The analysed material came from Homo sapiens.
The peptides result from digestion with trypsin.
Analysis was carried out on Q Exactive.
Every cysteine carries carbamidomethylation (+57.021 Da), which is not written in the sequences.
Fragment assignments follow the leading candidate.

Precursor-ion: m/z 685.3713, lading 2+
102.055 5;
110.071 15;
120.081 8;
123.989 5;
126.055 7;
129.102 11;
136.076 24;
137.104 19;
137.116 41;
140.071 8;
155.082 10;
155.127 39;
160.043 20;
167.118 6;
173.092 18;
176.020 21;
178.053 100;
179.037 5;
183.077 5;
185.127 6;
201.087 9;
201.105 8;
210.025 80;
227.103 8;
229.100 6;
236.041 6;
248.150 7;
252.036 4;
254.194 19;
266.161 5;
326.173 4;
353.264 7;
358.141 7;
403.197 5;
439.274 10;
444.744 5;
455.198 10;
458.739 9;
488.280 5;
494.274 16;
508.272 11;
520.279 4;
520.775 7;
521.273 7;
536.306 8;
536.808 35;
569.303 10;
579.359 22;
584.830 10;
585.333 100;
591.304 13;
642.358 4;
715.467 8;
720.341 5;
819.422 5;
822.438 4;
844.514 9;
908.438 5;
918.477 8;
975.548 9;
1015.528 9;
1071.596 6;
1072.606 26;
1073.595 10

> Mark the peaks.
mz,ion
155.13,y1
254.19,y2
353.26,y3
579.36,y5
715.47,y6
844.51,y7
975.55,y8
488.28,y8(2+)
1072.61,y9
536.81,y9(2+)
585.33,y10(2+)
201.09,b2
137.12,y1-H2O
183.08,b2-H2O
102.06,a1
173.09,a2
326.17,int PEV
358.14,int PME
455.20,int PPME
591.30,int PPMEK(+8)

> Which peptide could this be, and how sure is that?
EAPPMEK(+8)PEVVK(+8) (prob. 99%)